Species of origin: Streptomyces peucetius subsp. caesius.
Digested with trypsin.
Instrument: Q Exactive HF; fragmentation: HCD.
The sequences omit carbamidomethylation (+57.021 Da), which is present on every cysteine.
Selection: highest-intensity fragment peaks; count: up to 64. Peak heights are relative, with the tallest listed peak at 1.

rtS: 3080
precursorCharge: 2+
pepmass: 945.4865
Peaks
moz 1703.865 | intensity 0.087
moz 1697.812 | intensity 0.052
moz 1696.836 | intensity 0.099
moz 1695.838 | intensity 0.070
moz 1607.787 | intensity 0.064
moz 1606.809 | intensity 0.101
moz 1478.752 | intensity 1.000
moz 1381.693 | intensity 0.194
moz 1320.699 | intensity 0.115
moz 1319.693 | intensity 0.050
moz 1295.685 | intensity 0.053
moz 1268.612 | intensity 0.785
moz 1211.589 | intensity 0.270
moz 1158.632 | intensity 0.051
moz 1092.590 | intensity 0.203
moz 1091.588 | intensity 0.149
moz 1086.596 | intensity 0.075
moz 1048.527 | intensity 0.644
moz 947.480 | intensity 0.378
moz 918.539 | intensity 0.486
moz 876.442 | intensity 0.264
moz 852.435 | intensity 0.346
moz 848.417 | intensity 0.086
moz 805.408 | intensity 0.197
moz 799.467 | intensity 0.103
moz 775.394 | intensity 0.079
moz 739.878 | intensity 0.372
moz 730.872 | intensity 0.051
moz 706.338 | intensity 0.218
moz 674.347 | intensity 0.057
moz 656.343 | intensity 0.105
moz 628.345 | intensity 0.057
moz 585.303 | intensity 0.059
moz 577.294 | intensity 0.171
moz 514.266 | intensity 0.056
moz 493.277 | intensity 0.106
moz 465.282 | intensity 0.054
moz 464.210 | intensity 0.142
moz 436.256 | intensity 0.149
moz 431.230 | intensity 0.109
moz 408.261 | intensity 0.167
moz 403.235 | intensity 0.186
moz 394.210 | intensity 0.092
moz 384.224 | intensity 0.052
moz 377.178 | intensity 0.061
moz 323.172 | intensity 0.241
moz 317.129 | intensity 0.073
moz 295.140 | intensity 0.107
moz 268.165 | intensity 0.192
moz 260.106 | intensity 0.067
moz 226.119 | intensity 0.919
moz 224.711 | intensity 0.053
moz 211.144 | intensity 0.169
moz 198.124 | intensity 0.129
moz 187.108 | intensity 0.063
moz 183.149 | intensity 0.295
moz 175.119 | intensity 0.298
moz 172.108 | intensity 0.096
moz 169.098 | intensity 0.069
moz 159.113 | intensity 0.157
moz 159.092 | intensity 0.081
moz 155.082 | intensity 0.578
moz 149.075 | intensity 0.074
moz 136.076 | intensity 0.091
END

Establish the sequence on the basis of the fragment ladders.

Neutral precursor mass: 1888.958 Da, from m/z 945.4865 at charge 2+.

With water plus a proton (19.018) as the starting point, the y ladder from the C-terminus reads:
y1 175.119: +156.101 = R
y3 377.178: +202.059 = maybe A + M, or D + S; order not shown
y4 464.210: +87.032 = S
y5 577.294: +113.084 = L/I
y6 706.338: +129.044 = E
y7 805.408: +99.070 = V
y8 876.442: +71.034 = A
y9 947.480: +71.038 = A
y10 1048.527: +101.047 = T
y11 1211.589: +163.062 = Y
y12 1268.612: +57.023 = G
y13 1381.693: +113.081 = L/I
y14 1478.752: +97.059 = P
y? 1606.809: +128.057 = maybe Q, or A + G; order not shown
y? 1703.865: +97.056 = P
Last y -> MH+ (whole peptide): 186.10 = maybe S + V; order not shown

These singly charged ions give only part of the sequence: [186.10]P[128.057]PLGYTAAVELS[202.059]R. Read L as L or I.

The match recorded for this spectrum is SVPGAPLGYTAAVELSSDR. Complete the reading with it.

186.10: SV, 186.100 by calculation
128.057: GA, 128.059 by calculation
202.059: SD, 202.059 by calculation
Total: 1888.953 Da calculated, 1888.958 Da from the precursor.

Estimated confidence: 99%
Peak annotations:
Imm-Y: 136.076
internal PG: 155.082
a2: 159.113
b2-H2O: 169.098
y1: 175.119
internal PL-CO: 183.149
b2: 187.108
internal PL: 211.144
internal PGA: 226.119
internal PLG: 268.165
b4-H2O: 323.172
y3: 377.178
b5-H2O: 394.210
internal PLGY: 431.230
internal PGAPL: 436.256
y4: 464.210
internal PGAPLG: 493.277
y5: 577.294
y6: 706.338
y14-H2O 2+: 730.872
y14 2+: 739.878
y15 2+: 775.394
y7: 805.408
y17 2+: 852.435
y8: 876.442
y9: 947.480
y10: 1048.527
y11: 1211.589
y12: 1268.612
y13: 1381.693
y14: 1478.752
y16: 1606.809
y17: 1703.865